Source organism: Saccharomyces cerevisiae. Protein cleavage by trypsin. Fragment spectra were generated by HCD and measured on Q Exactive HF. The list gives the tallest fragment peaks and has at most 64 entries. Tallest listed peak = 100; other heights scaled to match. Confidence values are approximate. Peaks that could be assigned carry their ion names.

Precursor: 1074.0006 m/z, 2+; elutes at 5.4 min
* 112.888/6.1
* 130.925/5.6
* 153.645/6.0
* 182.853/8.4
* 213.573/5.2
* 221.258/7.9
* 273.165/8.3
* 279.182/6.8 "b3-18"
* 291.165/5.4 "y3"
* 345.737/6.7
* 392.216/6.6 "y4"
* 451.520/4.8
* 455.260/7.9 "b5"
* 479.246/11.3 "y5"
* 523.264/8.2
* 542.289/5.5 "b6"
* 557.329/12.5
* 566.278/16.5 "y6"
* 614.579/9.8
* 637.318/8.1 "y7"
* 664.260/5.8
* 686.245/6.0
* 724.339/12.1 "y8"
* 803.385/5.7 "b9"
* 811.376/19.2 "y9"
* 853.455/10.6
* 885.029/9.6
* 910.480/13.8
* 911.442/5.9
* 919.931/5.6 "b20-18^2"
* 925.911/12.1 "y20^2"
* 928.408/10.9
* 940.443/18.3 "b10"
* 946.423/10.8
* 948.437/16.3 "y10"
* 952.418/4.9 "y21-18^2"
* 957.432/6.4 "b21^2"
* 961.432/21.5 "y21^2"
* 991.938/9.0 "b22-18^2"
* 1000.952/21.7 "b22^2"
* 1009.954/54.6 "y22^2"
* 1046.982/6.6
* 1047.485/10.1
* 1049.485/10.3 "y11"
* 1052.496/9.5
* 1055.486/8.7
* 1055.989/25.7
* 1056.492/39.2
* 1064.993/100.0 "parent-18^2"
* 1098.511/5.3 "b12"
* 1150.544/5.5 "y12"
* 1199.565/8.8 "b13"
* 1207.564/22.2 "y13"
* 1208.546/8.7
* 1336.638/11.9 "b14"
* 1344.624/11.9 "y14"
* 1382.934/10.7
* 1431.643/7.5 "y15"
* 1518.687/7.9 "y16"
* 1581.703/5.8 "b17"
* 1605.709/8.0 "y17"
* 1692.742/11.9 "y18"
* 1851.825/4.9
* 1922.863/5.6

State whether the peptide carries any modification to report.
None.

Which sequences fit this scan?
KPASASSSSHGTTHSSASSTGSK
ID confidence: high

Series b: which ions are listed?
b5, b6, b9, b10, b12, b13, b14, b17, b21 and b22.

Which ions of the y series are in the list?
y3, y4, y5, y6, y7, y8, y9, y10, y11, y12, y13, y14, y15, y16, y17, y18, y20, y21 and y22.

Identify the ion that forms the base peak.
Identity of m/z 1064.993: parent-18^2 - the whole peptide after loss of water.